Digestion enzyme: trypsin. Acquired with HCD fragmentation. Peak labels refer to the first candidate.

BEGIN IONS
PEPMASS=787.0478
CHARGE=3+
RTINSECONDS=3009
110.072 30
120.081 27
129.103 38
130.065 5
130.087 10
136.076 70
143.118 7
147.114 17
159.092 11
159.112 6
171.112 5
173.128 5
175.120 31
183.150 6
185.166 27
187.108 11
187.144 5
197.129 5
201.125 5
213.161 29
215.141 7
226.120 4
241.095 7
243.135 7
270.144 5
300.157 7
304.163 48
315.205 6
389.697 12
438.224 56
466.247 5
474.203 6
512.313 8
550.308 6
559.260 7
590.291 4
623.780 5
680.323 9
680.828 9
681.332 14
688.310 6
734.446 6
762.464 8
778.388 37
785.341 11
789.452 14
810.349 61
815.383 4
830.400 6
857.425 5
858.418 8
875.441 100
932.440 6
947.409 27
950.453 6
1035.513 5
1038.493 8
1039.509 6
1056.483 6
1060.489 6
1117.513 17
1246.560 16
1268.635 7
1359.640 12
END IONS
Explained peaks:
| m/z | ion |
|---|---|
| 175.120 | y1 +R |
| 466.247 | y4 +GSF |
| 681.332 | y6 +SQ |
| 778.388 | y7 +P |
| 389.697 | y7++ |
| 875.441 | y8 +P |
| 438.224 | y8++ |
| 187.108 | b2 +VS |
| 950.453 | b9 |
| 857.425 | y8-H2O |
| 858.418 | y8-NH3 |
| 270.144 | b3-H2O |
| 932.440 | b9-H2O |
| 159.112 | a2 |
| 143.118 | IG-CO internal |
| 171.112 | IG internal |
| 187.144 | TL-CO internal |
| 197.129 | TL-H2O internal |
| 215.141 | TL internal |
| 120.081 | imm. F |
| 136.076 | imm. Y |
Likeliest peptide: VSTSVDM[Oxidation]TLIGNSYPPSQGSFR, fairly high
PTMs: oxidation on M7
Matched intensity: 44%
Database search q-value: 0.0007
Neutral mass: 2358.122 Da